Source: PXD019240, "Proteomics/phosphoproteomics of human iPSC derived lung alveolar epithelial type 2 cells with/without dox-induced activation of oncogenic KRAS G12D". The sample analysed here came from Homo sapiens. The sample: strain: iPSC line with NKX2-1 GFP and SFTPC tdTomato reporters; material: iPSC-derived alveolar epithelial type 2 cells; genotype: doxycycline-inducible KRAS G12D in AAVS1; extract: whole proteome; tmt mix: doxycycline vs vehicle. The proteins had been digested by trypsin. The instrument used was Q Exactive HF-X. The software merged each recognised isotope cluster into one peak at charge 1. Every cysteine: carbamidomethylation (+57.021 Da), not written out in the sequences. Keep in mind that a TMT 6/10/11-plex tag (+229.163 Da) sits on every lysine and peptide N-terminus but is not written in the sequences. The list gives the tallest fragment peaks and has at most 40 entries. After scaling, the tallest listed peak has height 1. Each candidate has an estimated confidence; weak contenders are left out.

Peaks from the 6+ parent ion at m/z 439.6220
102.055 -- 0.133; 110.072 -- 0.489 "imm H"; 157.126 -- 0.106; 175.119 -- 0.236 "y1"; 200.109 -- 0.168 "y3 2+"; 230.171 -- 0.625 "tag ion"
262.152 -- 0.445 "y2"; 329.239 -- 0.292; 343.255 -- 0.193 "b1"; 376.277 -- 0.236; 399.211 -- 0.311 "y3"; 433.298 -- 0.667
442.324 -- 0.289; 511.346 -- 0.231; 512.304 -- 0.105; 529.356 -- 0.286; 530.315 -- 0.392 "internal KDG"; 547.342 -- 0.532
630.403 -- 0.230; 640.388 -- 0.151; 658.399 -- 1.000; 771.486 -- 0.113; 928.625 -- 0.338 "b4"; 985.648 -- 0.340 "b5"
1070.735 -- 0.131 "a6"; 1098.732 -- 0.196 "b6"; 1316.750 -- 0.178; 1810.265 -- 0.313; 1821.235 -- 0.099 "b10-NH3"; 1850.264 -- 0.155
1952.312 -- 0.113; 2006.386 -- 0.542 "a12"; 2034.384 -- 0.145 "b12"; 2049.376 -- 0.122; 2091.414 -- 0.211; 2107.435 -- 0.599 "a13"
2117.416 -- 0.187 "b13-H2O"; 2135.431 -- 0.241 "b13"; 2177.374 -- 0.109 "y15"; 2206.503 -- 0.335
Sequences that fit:
  LIKDGLIIRKPVTVHSR - 99%
Calculated monoisotopic mass: 2631.6884 Da
Error: -0.0 ppm
Share of listed intensity explained: 50%
Species: Homo sapiens
Neutral mass: 2631.688 Da
Stretches of unproven order: K3-D4, I7-V12